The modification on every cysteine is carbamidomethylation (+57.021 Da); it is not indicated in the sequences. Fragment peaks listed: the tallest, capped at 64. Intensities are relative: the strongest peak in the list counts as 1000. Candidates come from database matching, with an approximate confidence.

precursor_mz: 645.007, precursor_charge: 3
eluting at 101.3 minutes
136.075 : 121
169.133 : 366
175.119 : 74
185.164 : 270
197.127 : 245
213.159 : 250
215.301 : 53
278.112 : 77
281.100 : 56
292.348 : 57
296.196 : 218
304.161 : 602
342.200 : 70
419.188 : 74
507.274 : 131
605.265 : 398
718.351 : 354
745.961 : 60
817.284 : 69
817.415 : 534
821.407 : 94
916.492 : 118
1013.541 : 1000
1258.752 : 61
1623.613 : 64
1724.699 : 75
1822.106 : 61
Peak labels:
| m/z | ion |
|---|---|
| 136.075 | imm(Y) |
| 169.133 | internal-VP-28 |
| 175.119 | y(1) |
| 185.164 | a(2) |
| 197.127 | internal-VP |
| 213.159 | b(2) |
| 278.112 | internal-YN |
| 296.196 | internal-VPV |
| 304.161 | y(2) |
| 342.200 | b(3) |
| 419.188 | y(3) |
| 507.274 | y(8)(2+) |
| 605.265 | y(4) |
| 718.351 | y(5) |
| 817.415 | y(6) |
| 821.407 | b(7) |
| 916.492 | y(7) |
| 1013.541 | y(8) |
Candidates, best first:
* VLETTYNVPVVLWDER, probability 99%
Modified residues: none
Cleavages seen: 11 of 15
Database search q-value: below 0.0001
Source protein: Putative pre-16S rRNA nuclease (yrrK, O34634)
Species: Bacillus subtilis
Residues the ladder does not order: V1-L2, T4-N7

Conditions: The study covers Escherichia coli and Bacillus subtilis subsp. subtilis 6051-HGW. Sample conditions: strain: ATCC 6051; material: cells; medium: Bacillus minimal medium with glucose; treatment: glucose-2-13C labeling; dose: 0% 13C2 glucose (natural abundance). Enzymatic digestion was performed using trypsin. Fragmentation was carried out by HCD, with Q Exactive Plus as the instrument.